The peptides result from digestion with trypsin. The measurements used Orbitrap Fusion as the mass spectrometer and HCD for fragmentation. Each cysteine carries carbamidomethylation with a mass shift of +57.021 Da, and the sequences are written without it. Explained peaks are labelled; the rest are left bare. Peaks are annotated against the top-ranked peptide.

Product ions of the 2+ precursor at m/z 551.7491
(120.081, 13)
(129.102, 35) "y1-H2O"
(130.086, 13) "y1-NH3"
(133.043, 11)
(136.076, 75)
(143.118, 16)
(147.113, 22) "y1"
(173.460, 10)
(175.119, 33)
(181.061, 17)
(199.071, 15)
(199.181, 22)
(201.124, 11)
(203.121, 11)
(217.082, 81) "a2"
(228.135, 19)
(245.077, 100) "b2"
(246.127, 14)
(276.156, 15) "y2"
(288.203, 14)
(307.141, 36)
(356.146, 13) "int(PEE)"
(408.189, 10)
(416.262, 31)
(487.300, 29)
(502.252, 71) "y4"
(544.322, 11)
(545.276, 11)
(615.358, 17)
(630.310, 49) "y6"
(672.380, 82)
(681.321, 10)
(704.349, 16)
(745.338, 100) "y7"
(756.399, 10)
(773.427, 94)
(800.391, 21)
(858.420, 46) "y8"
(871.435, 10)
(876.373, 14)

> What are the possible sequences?
DEIDGAPEEK [high]

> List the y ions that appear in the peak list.
y1, y2, y4, y6, y7 and y8.